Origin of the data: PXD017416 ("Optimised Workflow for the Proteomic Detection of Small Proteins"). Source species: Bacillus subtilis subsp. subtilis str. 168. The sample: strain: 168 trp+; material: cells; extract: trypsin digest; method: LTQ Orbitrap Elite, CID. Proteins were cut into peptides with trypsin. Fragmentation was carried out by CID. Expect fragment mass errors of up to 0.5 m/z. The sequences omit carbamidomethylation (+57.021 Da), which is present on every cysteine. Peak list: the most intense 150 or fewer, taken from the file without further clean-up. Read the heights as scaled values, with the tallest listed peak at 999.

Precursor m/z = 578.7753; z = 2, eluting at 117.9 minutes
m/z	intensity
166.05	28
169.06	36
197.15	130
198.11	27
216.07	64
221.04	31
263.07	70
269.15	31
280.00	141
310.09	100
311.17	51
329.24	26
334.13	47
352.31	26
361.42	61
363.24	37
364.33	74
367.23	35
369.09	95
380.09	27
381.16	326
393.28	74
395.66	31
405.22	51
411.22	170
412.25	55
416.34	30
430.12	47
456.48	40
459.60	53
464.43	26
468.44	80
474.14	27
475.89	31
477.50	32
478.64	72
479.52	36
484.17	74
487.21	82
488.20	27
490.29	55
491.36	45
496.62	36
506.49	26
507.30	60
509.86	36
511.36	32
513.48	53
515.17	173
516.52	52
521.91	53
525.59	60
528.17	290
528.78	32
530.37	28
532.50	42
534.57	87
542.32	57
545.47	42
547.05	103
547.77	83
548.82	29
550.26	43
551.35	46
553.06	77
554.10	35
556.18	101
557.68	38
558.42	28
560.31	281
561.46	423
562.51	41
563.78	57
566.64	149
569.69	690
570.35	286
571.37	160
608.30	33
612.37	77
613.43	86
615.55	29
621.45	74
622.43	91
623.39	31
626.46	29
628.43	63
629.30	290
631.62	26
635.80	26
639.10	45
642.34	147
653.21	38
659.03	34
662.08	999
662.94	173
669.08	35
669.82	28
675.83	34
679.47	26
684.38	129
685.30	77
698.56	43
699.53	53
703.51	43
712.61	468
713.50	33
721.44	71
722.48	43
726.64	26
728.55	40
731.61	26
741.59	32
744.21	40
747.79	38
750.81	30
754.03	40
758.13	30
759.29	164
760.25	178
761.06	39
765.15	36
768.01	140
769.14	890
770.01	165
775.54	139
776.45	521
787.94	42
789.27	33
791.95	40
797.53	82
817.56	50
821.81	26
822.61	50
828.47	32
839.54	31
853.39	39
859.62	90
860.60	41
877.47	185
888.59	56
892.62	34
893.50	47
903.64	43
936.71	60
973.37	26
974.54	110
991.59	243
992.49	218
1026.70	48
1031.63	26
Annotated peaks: {"166.05": "y1", "197.15": "b2-H2O", "280.00": "y2", "329.24": "b3", "381.16": "y3", "515.17": "b4", "528.17": "y4", "569.69": "parent-H2O++", "629.30": "b5", "642.34": "y5", "759.29": "b6-NH3", "776.45": "b6", "877.47": "b7", "974.54": "b8-NH3", "991.59": "b8"}
Call: ITNWNFTNF (secure, 99%)
Monoisotopic mass: 1155.5349 Da | Precursor error: +1.0 ppm | Intensity explained: 25% | Bond coverage: 6 of 8 | Protein match: Iron-sulfur cluster assembly protein SufD (sufD, O32165) | Position in protein: 51-59 | Observed mass: 1155.536 Da | Specificity: one end was not made by the enzyme | Residues whose order the peaks leave open: I1-N3